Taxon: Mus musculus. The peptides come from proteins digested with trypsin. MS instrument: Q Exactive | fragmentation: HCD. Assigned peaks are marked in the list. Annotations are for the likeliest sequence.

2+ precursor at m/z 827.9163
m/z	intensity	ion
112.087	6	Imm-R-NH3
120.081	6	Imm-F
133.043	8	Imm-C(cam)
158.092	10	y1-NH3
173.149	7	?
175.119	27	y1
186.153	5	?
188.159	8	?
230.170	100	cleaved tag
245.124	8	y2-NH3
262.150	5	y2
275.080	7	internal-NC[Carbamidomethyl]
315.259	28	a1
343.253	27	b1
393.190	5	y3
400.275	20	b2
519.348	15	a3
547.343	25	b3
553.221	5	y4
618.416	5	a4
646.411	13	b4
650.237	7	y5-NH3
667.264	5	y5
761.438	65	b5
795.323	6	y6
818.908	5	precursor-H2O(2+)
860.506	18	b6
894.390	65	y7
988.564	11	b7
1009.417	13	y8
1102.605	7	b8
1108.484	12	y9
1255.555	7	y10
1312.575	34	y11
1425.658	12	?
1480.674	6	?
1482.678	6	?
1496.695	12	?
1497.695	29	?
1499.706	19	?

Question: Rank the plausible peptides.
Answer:
1) [TMT6plex]-LGFVDVQNC[Carbamidomethyl]MSR - 0.99

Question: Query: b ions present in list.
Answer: b1, b2, b3, b4, b5, b6, b7 and b8.

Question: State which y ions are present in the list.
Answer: y1, y2, y3, y4, y5, y6, y7, y8, y9, y10 and y11.

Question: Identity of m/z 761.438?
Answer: Peak at m/z 761.438, assigned b5: the first 5 residues (LGFVD), charge 1+.